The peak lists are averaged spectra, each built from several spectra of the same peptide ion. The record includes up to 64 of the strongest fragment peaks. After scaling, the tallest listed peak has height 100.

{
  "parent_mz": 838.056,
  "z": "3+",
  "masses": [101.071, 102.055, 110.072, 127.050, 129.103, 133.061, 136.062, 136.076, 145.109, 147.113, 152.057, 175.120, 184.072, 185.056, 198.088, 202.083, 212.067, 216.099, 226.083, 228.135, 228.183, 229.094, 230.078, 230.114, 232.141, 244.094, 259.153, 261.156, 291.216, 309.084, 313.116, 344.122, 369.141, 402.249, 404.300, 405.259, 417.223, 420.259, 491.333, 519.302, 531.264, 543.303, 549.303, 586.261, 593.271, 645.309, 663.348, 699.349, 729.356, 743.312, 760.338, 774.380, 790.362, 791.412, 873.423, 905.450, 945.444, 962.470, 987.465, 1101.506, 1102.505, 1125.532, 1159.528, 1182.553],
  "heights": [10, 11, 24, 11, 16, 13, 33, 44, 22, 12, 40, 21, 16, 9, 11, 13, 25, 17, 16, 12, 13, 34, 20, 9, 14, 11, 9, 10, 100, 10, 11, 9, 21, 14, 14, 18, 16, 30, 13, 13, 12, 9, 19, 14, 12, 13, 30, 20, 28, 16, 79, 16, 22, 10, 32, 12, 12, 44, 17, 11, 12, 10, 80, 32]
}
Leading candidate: [iTRAQ4plex]-GTNNNDINNTQGYGNQNEEK[iTRAQ4plex]
Assignment confidence: very high, 99%
Modifications: an iTRAQ 4-plex tag on the N-terminus and an iTRAQ 4-plex tag on K20
Calculated monoisotopic mass: 2511.1466 Da
Share of listed intensity explained: 58%
Backbone bonds with an ion: 16 of 19
Interpreted peaks: 291.216 -> y1; 420.259 -> y2; 549.303 -> y3; 663.348 -> y4; 791.412 -> y5; 905.450 -> y6; 962.470 -> y7; 1125.532 -> y8; 1182.553 -> y9; 417.223 -> b3; 531.264 -> b4; 645.309 -> b5; 760.338 -> b6; 873.423 -> b7; 987.465 -> b8; 1101.506 -> b9; 402.249 -> y2-H2O; 774.380 -> y5-NH3; 945.444 -> y7-NH3; 743.312 -> b6-NH3; 198.088 -> TN-H2O internal; 202.083 -> ND-CO internal; 216.099 -> TN internal; 226.083 -> NE-H2O internal; 228.135 -> IN internal; 229.094 -> NN internal; 230.078 -> ND internal; 230.114 -> TQ internal; 244.094 -> NE internal; 344.122 -> NND internal; 101.071 -> immonium Q; 102.055 -> immonium E; 136.076 -> immonium Y; 145.109 -> tag ion; 1102.505 -> b9 iso1

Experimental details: The sample was prepared from Plasmodium falciparum. Fragmentation method: HCD.